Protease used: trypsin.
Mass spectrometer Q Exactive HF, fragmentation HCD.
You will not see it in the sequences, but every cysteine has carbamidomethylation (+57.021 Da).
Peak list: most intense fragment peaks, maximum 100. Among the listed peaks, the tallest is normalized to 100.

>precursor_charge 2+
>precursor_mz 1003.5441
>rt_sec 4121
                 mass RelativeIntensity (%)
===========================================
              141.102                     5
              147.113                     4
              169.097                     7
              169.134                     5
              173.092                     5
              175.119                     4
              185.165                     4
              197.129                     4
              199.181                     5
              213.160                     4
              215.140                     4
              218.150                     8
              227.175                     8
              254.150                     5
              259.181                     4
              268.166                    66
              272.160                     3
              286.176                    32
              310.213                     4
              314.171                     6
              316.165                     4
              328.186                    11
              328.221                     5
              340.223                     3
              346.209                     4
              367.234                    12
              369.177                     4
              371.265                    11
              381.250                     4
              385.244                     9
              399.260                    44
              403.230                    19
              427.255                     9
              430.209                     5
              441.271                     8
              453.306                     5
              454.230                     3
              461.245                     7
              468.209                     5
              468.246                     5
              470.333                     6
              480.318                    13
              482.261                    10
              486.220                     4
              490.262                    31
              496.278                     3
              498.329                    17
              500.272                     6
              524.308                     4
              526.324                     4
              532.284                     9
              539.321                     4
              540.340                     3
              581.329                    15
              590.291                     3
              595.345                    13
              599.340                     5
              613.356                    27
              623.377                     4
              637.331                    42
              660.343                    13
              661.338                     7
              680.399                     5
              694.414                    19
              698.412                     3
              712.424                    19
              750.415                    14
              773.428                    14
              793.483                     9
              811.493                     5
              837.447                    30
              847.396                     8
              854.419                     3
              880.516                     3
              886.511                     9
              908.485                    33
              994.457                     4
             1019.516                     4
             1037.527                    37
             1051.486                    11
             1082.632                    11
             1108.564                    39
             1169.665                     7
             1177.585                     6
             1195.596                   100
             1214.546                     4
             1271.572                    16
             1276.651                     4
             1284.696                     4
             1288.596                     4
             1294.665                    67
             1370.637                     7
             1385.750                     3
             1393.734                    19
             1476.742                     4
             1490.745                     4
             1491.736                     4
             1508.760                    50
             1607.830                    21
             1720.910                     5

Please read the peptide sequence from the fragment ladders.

From precursor m/z 1003.5441 and charge 2+, the neutral mass comes to 2005.074 Da.

y series | from C-terminus | start H2O + H+ (19.018):
y1 147.113: +128.095 = K
y2 218.150: +71.037 = A
y3 346.209: +128.059 = Q
y4 403.230: +57.021 = G
y5 490.262: +87.032 = S
y6 637.331: +147.069 = F
y7 750.415: +113.084 = L/I
y8 837.447: +87.032 = S
y9 908.485: +71.038 = A
y10 1037.527: +129.042 = E
y11 1108.564: +71.037 = A
y12 1195.596: +87.032 = S
y13 1294.665: +99.069 = V
y14 1393.734: +99.069 = V
y15 1508.760: +115.026 = D
y16 1607.830: +99.070 = V
y17 1720.910: +113.080 = L/I
Final y -> MH+: 285.17 = a stretch of undetermined residues

Take a proton (1.007) as the start and read the b series from the N-terminus:
b2 173.092: +172.085 = a gap consistent with A + T
b3 286.176: +113.084 = L/I
b4 399.260: +113.084 = L/I
b5 498.329: +99.069 = V
b6 613.356: +115.027 = D
b7 712.424: +99.068 = V
b8 811.493: +99.069 = V

From these steps alone: <172.085>LLVDVVSAEASLFSGQAK. L = Leu or Ile.

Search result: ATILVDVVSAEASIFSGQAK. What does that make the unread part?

The gap of 172.085 is AT, calculated 172.085.
Whole peptide: calculated 2005.073 Da, measured 2005.074.

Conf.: 99%
Annotation: 1195.596: y12 | 1294.665: y13 | 268.166: b3-H2O | 1508.760: y15 | 399.260: b4 | 637.331: y6 | 1108.564: y11 | 1037.527: y10 | 908.485: y9 | 286.176: b3 | 490.262: y5 | 837.447: y8 | 613.356: b6 | 1607.830: y16 | 694.414: b7-H2O | 403.230: y4 | 712.424: b7 | 1393.734: y14 | 498.329: b5 | 750.415: y7 | 595.345: b6-H2O | 480.318: b5-H2O | 328.186: int(LVD) | 371.265: a4 | 427.255: int(LVDV) | 793.483: b8-H2O | 218.150: y2 | 227.175: int(IL) | 441.271: int(ILVD) | 470.333: a5 | 314.171: int(VDV) | 1177.585: y12-H2O | 254.150: int(ASI-H2O) | 811.493: b8 | 328.221: int(TIL) | 173.092: b2 | 1720.910: y17 | 199.181: int(IL-CO) | 213.160: int(LV) | 197.129: int(TI-H2O) | 1276.651: y13-H2O | 1491.736: y15-NH3 | 1019.516: y10-H2O | 185.165: int(LV-CO) | 215.140: int(TI) | 346.209: y3 | 381.250: b4-H2O | 1490.745: y15-H2O | 147.113: y1 | 310.213: int(TIL-H2O) | 272.160: int(ASI) | 880.516: b9-H2O